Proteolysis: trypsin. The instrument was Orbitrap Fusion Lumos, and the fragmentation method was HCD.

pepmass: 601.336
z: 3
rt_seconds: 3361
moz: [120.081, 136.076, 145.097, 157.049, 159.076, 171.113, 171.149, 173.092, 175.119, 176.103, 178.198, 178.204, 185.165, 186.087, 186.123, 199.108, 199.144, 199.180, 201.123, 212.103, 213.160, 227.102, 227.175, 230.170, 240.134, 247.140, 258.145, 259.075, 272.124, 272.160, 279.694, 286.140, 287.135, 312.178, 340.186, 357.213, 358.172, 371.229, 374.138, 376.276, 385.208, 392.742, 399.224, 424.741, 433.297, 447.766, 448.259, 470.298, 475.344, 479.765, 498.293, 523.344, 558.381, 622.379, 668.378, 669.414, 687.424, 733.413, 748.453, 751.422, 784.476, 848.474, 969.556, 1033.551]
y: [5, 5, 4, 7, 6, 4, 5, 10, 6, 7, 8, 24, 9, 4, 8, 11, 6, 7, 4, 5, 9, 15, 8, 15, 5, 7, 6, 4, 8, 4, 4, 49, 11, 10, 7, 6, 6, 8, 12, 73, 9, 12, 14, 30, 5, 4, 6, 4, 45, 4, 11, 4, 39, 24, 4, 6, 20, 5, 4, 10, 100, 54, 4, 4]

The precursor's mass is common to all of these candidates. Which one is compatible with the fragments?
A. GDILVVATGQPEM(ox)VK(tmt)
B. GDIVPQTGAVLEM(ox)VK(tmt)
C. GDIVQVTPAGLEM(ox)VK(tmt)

GDILVVATGQPEM(ox)VK(tmt), labeled A. Ion types: b and y; matched: 10 for A, 6 for B and 6 for C.

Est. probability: 0.99
Fragment assignments: 784.476 = y5-CH4SO; 376.276 = y1; 848.474 = y5; 286.140 = b3; 475.344 = y2; 558.381 = y3-CH4SO; 424.741 = y5²⁺; 622.379 = y3; 687.424 = y4-CH4SO; 230.170 = intact tag; 399.224 = b4; 392.742 = y5-CH4SO²⁺; 374.138 = internal PEM(ox); 287.135 = internal TGQ; 498.293 = b5; 751.422 = y4; 371.229 = a4; 258.145 = a3; 358.172 = internal ATGQ; 733.413 = y4-H2O; 969.556 = y7-CH4SO; 1033.551 = y7; 272.160 = internal VAT; 470.298 = a5; 479.765 = y6-H2O²⁺